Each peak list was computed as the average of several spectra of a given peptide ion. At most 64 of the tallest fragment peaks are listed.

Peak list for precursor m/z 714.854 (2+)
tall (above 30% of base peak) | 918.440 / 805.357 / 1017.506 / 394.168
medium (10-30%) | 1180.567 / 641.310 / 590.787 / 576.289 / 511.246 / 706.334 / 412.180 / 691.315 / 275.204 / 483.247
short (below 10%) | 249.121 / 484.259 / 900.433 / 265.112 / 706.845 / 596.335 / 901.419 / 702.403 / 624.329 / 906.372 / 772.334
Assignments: 275.204 = y2; 576.289 = y5; 691.315 = y6; 805.357 = y7; 918.440 = y8; 1017.506 = y9; 1180.567 = y10; 590.787 = y10 2+; 641.310 = y11 2+; 249.121 = b2; 412.180 = b3; 511.246 = b4; 624.329 = b5; 900.433 = y8-H2O; 901.419 = y8-NH3; 394.168 = b3-H2O; 483.247 = a4; 596.335 = a5; 706.334 = parent-NH3 2+; 265.112 = internal-TY; 706.845 = parent-NH3 2+ isotope
Peptide call: FTYVLNDADDKK (confident)
Modified residues: none
Formula: C64H97N15O22
Explained intensity: 95%
Cleavages seen: 8 of 11

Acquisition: The sample material stems from Zea mays. The fragmentation method was CID.